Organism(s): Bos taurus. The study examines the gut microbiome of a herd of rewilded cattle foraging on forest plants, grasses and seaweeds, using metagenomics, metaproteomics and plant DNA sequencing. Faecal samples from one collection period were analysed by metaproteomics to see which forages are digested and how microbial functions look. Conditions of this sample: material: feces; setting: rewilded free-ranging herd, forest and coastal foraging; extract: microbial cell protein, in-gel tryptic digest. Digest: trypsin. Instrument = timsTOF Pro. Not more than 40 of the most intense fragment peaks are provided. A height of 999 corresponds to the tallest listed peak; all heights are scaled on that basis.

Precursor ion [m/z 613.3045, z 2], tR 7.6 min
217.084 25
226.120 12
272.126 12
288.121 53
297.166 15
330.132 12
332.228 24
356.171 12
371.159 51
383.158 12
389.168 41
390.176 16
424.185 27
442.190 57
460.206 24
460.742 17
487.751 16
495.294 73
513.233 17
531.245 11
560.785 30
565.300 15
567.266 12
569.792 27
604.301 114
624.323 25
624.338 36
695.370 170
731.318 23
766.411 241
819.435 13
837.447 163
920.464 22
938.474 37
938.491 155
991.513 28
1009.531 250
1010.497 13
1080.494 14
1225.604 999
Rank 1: SEATAAAEYKGK
How sure: 99%
Lower-ranked matches: none close
Precursor error: -3.4 ppm; Bonds covered: 9 of 11; Taxon: Bos taurus; Neutral mass: 1224.594 Da
Ion assignments:
217.084 25 b2+
226.120 12 unassigned
272.126 12 int AAE
288.121 53 b3+
297.166 15 unassigned
330.132 12 unassigned
332.228 24 y3+
356.171 12 unassigned
371.159 51 b4-H2O+
383.158 12 unassigned
389.168 41 b4+
390.176 16 unassigned
424.185 27 unassigned
442.190 57 b5-H2O+
460.206 24 b5+
460.742 17 y9-H2O++
487.751 16 unassigned
495.294 73 y4+
513.233 17 b6-H2O+
531.245 11 b6+
560.785 30 y11-H2O++
565.300 15 unassigned
567.266 12 unassigned
569.792 27 y11++
604.301 114 parent-H2O++
624.323 25 unassigned
624.338 36 y5+
695.370 170 y6+
731.318 23 b8+
766.411 241 y7+
819.435 13 y8-H2O+
837.447 163 y8+
920.464 22 unassigned
938.474 37 unassigned
938.491 155 y9+
991.513 28 y10-H2O+
1009.531 250 y10+
1010.497 13 unassigned
1080.494 14 unassigned
1225.604 999 parent+